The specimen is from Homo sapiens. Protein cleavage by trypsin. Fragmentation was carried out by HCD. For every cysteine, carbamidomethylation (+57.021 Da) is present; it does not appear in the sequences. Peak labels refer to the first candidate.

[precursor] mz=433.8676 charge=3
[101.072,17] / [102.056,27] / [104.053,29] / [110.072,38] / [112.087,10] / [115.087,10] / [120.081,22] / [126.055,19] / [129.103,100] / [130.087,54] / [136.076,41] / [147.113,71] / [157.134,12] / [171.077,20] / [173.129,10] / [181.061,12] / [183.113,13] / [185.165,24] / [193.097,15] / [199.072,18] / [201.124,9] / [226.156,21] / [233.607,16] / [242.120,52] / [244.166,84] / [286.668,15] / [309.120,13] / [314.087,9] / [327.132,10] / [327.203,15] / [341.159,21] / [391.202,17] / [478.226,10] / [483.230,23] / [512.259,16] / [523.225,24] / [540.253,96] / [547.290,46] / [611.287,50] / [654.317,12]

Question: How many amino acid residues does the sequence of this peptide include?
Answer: The peptide has 11 residues.

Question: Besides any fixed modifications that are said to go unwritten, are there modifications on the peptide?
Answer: Yes, the peptide is modified: oxidation on M9.

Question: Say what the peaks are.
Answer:
101.072 → imm. Q
102.056 → a1
104.053 → imm. M
112.087 → imm. R-NH3
129.103 → y1-H2O
130.087 → y1-NH3
136.076 → imm. Y
147.113 → y1
199.072 → b2-H2O
226.156 → y2-H2O
242.120 → b4-H2O++
244.166 → y2
327.132 → b3-H2O
327.203 → y3-CH4SO
391.202 → y3
478.226 → y8++
483.230 → b4-H2O
540.253 → b5-H2O
547.290 → y5-CH4SO
611.287 → y5

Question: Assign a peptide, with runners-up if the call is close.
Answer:
  ESQRGMGYM(+15.99)PK	99%